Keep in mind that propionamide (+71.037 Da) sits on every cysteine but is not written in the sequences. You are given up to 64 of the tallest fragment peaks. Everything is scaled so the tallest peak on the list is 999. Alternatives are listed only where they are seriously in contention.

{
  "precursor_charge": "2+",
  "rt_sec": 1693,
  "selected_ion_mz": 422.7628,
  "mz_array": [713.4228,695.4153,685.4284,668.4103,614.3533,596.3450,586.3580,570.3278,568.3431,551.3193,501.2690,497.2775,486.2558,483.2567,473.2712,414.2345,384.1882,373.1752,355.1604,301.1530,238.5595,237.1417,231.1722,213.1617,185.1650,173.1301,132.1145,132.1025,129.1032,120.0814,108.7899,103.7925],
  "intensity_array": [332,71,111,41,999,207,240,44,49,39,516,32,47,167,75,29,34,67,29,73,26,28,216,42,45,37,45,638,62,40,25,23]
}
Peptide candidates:
  KGDTVLVL (0.90)
  KGDTVLVI (0.05)
The I/L forms fit the peaks equally well.
Mods: none
Formula: C38H69N9O12
Monoisotopic mass: 843.5066 Da
Precursor error: +5.3 ppm
Explained intensity: 86%
Observed mass: 843.511 Da
Order not shown by the fragments: K1-D3, T4-V5
Ion assignments under the best match: 132.1025 y1; 213.1617 y2-H2O; 231.1722 y2; 301.1530 b3; 373.1752 internal GDTV; 384.1882 b4-H2O; 473.2712 a5; 483.2567 b5-H2O; 501.2690 b5; 586.3580 a6; 596.3450 b6-H2O; 614.3533 b6; 685.4284 a7; 695.4153 b7-H2O; 713.4228 b7

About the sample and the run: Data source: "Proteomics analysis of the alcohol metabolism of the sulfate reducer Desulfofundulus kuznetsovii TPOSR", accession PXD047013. The biological source of the sample is Desulfofundulus sp. TPOSR. The digestion used trypsin. The instrument in this experiment was Orbitrap Exploris 480; ions were fragmented by HCD.